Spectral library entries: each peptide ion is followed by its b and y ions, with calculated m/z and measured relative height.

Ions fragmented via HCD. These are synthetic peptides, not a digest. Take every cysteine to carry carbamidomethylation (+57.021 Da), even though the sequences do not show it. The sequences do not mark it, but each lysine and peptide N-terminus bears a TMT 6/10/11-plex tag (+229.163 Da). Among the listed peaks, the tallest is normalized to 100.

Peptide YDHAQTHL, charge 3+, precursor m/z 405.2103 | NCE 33
132.102	15 = y1
269.161	24 = y2
323.163	54 = b3 2+
358.682	17 = b4 2+
370.208	10 = y3
393.234	7 = b1
422.711	28 = b5 2+
473.235	11 = b6 2+
498.267	5 = y4
508.260	100 = b2
541.764	6 = b7 2+
569.304	13 = y5
645.319	22 = b3
716.357	16 = b4
844.415	10 = b5
945.463	7 = b6

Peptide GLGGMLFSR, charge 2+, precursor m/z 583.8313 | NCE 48
175.119	100 = y1
262.151	19 = y2
287.192	48 = b1
327.176	7 = y5 2+
384.197	1 = y7 2+
400.276	17 = b2
409.219	9 = y3
457.297	19 = b3
514.319	95 = b4
522.303	5 = y4
645.359	68 = b5
653.344	2 = y5
710.365	2 = y6
758.443	15 = b6
767.387	7 = y7
880.471	3 = y8
905.512	1 = b7

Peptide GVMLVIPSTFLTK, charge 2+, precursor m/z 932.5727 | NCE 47
287.192	44 = b1
376.276	20 = y1
386.260	69 = b2
477.323	17 = y2
517.301	100 = b3
590.407	7 = y3
630.385	65 = b4
729.453	22 = b5
737.476	3 = y4
838.524	2 = y5
842.537	4 = b6
1022.608	4 = y7